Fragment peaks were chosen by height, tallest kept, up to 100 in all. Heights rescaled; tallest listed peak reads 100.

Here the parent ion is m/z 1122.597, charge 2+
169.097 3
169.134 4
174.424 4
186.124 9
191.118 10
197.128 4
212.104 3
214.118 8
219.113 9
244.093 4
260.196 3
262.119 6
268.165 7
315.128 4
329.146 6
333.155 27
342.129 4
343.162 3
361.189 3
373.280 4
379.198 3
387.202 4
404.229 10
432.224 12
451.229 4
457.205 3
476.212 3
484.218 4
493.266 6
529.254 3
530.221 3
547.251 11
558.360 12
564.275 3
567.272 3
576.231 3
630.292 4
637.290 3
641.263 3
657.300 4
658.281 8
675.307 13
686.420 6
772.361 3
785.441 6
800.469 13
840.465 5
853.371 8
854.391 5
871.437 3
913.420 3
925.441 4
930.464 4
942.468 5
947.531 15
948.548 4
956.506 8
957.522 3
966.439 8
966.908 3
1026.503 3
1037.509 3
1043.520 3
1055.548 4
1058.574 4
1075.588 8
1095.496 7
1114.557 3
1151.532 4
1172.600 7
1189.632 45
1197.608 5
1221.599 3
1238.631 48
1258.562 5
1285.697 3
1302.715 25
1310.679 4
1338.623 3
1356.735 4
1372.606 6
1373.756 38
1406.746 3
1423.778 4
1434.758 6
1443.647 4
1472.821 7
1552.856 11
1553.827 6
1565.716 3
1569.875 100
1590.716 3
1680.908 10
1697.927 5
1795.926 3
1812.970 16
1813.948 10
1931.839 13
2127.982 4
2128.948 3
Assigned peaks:
- y2, 260.196
- y3, 373.280
- y5, 558.360
- y6, 686.420
- y7, 800.469
- y8, 947.531
- y9, 1075.588
- y10, 1189.632
- y11, 1302.715
- y12, 1373.756
- y13, 1472.821
- y14, 1569.875
- y14(2+), 785.441
- y15, 1697.927
- y16, 1812.970
- b2, 219.113
- b3, 333.155
- b4, 432.224
- b5, 547.251
- b6, 675.307
- b7, 772.361
- b8, 871.437
- b9, 942.468
- b10, 1055.548
- y10-NH3, 1172.600
- y11-NH3, 1285.697
- y12-NH3, 1356.735
- y14-NH3, 1552.856
- y15-NH3, 1680.908
- y16-NH3, 1795.926
- b5-NH3, 530.221
- b6-H2O, 657.300
- b6-NH3, 658.281
- b9-NH3, 925.441
- a2, 191.118
- a4, 404.229
- internal PV-CO, 169.134
- internal NV-CO, 186.124
- internal PV, 197.128
- internal NV, 214.118
- internal DQ, 244.093
- internal FN, 262.119
- internal PVA, 268.165
- internal NVD, 329.146
- internal VDQ, 343.162
- internal FNV, 361.189
- internal NVDQ, 457.205
- internal FNVD, 476.212
Proposed sequence: AFNVDQPVAINQFNQGQLIK
Confidence in the match: high, 90%
Mods: none; Matched intensity: 66%; Order not shown by the fragments: A1-F2, G16-Q17, I19-K20

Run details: Organism: Segatella baroniae B14. The sample: strain: B14; material: cells; medium: M2-B. The enzyme used for digestion was trypsin. Fragmentation: HCD; instrument: Q Exactive HF.